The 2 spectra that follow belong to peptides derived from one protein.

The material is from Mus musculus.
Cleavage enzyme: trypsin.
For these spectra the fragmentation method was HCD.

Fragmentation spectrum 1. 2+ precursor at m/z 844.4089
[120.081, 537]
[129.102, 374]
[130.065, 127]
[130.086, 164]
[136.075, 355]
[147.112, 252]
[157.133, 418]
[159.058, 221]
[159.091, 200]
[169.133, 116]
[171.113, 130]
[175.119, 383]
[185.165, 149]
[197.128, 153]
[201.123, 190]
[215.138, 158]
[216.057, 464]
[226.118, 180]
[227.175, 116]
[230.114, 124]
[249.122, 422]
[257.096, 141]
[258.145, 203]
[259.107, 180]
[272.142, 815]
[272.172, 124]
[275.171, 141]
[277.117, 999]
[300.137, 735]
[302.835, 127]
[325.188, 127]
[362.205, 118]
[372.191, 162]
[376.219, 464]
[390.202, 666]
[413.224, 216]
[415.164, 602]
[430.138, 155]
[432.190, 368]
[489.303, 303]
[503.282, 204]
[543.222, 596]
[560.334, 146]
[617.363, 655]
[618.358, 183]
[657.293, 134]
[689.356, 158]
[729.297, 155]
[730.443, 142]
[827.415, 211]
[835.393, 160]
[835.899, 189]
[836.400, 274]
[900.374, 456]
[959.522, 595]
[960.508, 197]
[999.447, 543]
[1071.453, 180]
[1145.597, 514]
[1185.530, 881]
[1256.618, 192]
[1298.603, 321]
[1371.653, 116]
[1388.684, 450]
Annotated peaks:
ion	m/z
y1	147.112
y2	275.171
y3	376.219
y4	489.303
y5	560.334
y6	617.363
y7	730.443
y9	959.522
y10	1145.597
y12	1388.684
b2	300.137
b3	415.164
b4	543.222
b5	729.297
b8	1071.453
y1-H2O	129.102
y1-NH3	130.086
y2-NH3	258.145
y11-NH3	1256.618
y12-NH3	1371.653
a2	272.142
prec-H2O^2	835.393
prec-NH3^2	835.899
internal LG	171.113
internal LT-H2O	197.128
internal LT	215.138
internal TQ	230.114
imm W	159.091
prec-NH3^2+i	836.400
Assignment: (+26.02)-IC(+57.02)DQWDNLGALTQK
How sure: probable

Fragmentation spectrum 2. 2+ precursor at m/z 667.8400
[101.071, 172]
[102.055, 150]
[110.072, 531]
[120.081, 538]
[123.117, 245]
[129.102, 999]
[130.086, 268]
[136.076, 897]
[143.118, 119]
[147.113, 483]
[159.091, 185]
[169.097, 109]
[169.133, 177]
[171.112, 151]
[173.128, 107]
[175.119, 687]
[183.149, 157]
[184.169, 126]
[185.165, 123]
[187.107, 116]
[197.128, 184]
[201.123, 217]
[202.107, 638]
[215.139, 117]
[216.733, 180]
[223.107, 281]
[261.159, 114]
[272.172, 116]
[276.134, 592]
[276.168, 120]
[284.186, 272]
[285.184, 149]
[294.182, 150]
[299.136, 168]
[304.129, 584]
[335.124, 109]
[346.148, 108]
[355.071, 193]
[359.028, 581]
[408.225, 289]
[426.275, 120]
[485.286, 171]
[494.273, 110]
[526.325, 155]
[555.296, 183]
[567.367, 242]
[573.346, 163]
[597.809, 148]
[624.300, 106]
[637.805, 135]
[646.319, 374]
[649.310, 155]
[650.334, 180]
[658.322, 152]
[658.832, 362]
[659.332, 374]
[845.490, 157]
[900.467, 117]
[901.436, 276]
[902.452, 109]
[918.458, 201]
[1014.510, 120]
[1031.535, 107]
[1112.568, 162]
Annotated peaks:
ion	m/z
y1	175.119
y4	573.346
y7	918.458
y9^2	597.809
b2	304.129
y7-NH3	901.436
a2	276.134
prec-H2O^2	658.832
imm E	102.055
imm Y	136.076
prec-H2O^2+i	659.332
Assignment: (+26.02)-NYITEDELRR
How sure: probable

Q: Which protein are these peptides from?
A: Alpha-actinin-1 (Actn1, Q7TPR4).

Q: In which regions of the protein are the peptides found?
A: ICDQWDNLGALTQK (479-492), NYITEDELRR (841-850).

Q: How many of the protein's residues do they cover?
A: Coverage 3% (24/892 residues).